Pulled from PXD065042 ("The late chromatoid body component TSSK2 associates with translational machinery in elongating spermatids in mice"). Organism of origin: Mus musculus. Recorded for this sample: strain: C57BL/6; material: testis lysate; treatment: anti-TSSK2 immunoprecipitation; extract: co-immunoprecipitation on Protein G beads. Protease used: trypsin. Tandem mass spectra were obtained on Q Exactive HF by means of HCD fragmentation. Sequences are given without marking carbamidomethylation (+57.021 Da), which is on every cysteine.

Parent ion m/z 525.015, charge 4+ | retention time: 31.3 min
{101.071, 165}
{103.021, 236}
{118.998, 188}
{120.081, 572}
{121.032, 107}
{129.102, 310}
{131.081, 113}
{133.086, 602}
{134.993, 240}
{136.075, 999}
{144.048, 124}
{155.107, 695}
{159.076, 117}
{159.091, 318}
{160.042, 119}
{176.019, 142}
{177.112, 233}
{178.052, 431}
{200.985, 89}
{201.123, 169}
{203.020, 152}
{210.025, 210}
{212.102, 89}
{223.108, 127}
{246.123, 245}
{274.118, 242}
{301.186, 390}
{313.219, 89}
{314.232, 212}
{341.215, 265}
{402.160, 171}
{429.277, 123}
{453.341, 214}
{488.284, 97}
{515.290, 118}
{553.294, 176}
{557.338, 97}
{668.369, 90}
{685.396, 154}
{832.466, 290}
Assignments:
301.186 y3 +PGK
429.277 y4 +K
557.338 y5 +Q
685.396 y6 +Q
832.466 y7 +F
553.294 y9^2 +SW
159.076 b2 +AS
402.160 b4 +QD
129.102 y1-H2O
668.369 y6-NH3
131.081 a2
101.071 imm. Q
120.081 imm. F
136.075 imm. Y
159.091 imm. W
Candidate: ASQDINSYLSWFQQKPGK - 0.90
Share of listed intensity explained: 43%; Backbone bonds with an ion: 8 of 17; Precursor neutral mass: 2096.031 Da; Stretches of unproven order: A1-S2, Q3-D4, I5-L9, S10-W11, P16-K18